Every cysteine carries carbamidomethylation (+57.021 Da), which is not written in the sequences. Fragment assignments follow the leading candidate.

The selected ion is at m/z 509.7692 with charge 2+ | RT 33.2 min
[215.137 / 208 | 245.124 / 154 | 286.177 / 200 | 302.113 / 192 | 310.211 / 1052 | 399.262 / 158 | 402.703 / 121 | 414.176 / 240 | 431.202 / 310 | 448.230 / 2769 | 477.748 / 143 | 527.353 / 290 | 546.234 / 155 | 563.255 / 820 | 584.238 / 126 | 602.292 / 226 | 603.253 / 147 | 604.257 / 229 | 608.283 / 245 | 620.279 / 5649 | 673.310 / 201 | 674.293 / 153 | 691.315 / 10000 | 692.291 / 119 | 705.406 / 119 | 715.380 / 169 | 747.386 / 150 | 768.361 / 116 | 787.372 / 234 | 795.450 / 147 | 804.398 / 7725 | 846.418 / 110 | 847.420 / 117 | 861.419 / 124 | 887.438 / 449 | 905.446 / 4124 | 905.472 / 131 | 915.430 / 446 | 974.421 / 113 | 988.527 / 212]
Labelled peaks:
mz,ion
215.137,b2
245.124,y2-NH3
286.177,int TLA
302.113,int DW
310.211,b3-H2O
399.262,b4
402.703,y7(2+)
431.202,y3-NH3
448.230,y3
546.234,y4-NH3
563.255,y4
603.253,y5-NH3
620.279,y5
673.310,y6-H2O
674.293,y6-NH3
691.315,y6
787.372,y7-NH3
804.398,y7
887.438,y8-H2O
905.446,y8
Best match: ITLAGDWSR
ID confidence: 99%
Calculated mass: 1017.5243 Da; Precursor error: -0.5 ppm; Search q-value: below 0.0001; Taxon: Caulobacter vibrioides; Measured neutral mass: 1017.524 Da; Residues the ladder does not order: W7-R9

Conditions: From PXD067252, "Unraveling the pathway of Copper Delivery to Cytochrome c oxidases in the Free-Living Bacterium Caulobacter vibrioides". Origin (species): Caulobacter vibrioides NA1000. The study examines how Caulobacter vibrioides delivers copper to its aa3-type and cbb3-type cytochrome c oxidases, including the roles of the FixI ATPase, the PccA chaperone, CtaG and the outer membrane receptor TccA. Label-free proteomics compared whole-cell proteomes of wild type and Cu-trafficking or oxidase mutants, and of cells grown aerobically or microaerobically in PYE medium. The sample: strain: NA1000; material: whole cells. For digestion, trypsin was used. Acquired on timsTOF Pro.